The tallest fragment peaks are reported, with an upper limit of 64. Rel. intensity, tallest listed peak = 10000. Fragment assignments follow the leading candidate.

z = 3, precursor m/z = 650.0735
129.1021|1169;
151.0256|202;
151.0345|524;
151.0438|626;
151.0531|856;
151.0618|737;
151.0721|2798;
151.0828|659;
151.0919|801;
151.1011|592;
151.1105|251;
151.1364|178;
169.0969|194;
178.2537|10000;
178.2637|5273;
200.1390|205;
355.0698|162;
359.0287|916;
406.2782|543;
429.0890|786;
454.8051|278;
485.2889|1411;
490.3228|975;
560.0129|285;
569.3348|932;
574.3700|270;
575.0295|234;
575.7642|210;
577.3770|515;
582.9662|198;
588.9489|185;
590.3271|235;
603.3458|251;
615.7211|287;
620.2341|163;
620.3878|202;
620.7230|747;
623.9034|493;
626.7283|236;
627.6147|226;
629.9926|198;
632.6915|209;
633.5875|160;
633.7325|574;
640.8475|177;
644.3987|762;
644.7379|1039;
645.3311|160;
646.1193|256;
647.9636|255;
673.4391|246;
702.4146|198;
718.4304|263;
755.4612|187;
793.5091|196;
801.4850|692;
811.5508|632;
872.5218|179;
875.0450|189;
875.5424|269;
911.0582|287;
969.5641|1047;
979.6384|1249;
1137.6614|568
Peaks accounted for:
ion	m/z
b2	200.1390
b8++	406.2782
b9++	454.8051
y9++	485.2889
b10++	490.3228
y11++	569.3348
b12++	574.3700
y5	603.3458
b13++	623.9034
precursor-NH3+++	644.3987
precursor-NH3+++ 13C	644.7379
b14++	673.4391
y6	702.4146
y14++	718.4304
y7	801.4850
b8	811.5508
y8	872.5218
y17++	875.0450
y17++ 13C	875.5424
y9	969.5641
b10	979.6384
y11	1137.6614
Top hit: KAKGKKVAPAPAVVKKQEA (confidence 0.99)
Calculated monoisotopic mass: 1947.1993 Da; Precursor error: -0.3 ppm; Matched intensity: 28%; Protein match: Large ribosomal subunit protein eL8 (RPL7A, P62424); Protein positions: 6-24; Organism: Homo sapiens; Measured neutral mass: 1947.199 Da; Stretches of unproven order: K1-A2, K3-K5, K6-A8, K15-A19

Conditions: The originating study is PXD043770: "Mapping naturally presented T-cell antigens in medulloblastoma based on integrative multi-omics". organism=Homo sapiens. Sample details: material: brain tumor tissue; clinical group: medulloblastoma; extract: HLA class II immunoprecipitation (Tü39 and L243). The analysis was done without digesting the sample with a protease. Setup: Orbitrap Fusion Lumos, HCD.